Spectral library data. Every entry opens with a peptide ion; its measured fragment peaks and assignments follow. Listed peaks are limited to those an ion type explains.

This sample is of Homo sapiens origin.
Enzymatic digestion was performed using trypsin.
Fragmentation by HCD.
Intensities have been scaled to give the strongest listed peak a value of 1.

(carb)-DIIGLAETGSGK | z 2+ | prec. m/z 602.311
129.102 0.355 = y1-H2O
130.086 0.133 = y1-NH3
143.117 0.118 = int IG-CO
147.112 0.187 = y1
159.076 0.076 = int TG
171.112 0.104 = int IG
199.180 0.169 = int II-CO
204.134 0.075 = y2
227.175 0.078 = int II
242.148 0.075 = int GLA
244.128 0.158 = a2
272.123 0.792 = b2
291.165 0.120 = y3
348.188 0.115 = y4
385.206 0.165 = b3
442.228 0.252 = b4
449.233 0.300 = y5
578.276 0.212 = y6
649.312 0.478 = y7
762.398 0.189 = y8
801.403 0.112 = y9-H2O
819.416 1.000 = y9
932.503 0.285 = y10
ID confidence: very strong, 99%

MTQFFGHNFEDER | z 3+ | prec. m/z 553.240
101.071 0.221 = immonium Q
102.055 0.161 = immonium E
104.053 0.418 = immonium M
110.072 0.474 = immonium H
120.081 1.000 = immonium F
175.119 0.384 = y1
195.089 0.058 = int GH
205.100 0.249 = a2
212.102 0.059 = int TQ-H2O
230.112 0.170 = int TQ
233.095 0.127 = b2
304.161 0.916 = y2
343.144 0.064 = b3-H2O
419.188 0.060 = y3
473.704 0.062 = y7++
502.215 0.127 = y8++
548.232 0.064 = y4
575.747 0.142 = y9++
649.282 0.229 = y10++
695.301 0.151 = y5
704.309 0.141 = y11-H2O++
704.801 0.249 = y11-NH3++
763.842 0.064 = y12++
809.341 0.253 = y6
1003.420 0.140 = y8
1150.481 0.078 = y9
ID confidence: very strong, 99%

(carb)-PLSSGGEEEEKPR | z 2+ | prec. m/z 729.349
141.065 0.677 = b1
175.118 0.230 = y1
201.124 0.037 = int LS
226.155 0.314 = a2
254.148 0.532 = b2
272.170 0.251 = y2
323.170 0.165 = b3-H2O
341.180 0.178 = b3
400.265 0.084 = y3
410.200 0.052 = b4-H2O
529.308 0.081 = y4
559.261 0.068 = y10++
602.771 0.268 = y11++
658.348 0.095 = y5
787.385 0.095 = y6
973.457 0.251 = y8
1030.471 0.489 = y9
1117.501 0.658 = y10
1186.533 0.069 = b11
1204.531 1.000 = y11
1317.621 0.075 = y12
ID confidence: strong, 90%

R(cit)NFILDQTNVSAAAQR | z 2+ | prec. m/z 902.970
175.119 0.271 = y1
234.123 0.052 = int NF-CO
255.109 0.757 = b2-NH3
262.119 0.047 = int NF
272.136 0.109 = b2
283.141 0.176 = int NVS-H2O
301.151 0.056 = int NVS
303.178 0.047 = y2
375.203 0.180 = int NFI
402.177 0.764 = b3-NH3
419.205 0.330 = b3
445.253 0.129 = y4
515.261 0.160 = b4-NH3
516.285 0.165 = y5
603.322 0.369 = y6
702.384 0.119 = y7
816.440 0.308 = y8
917.485 0.390 = y9
1027.539 0.056 = y10-H2O
1028.511 0.113 = y10-NH3
1045.542 0.488 = y10
1160.567 0.712 = y11
1256.627 0.055 = y12-NH3
1273.650 1.000 = y12
1386.745 0.198 = y13
1533.791 0.107 = y14
ID confidence: very strong, 99%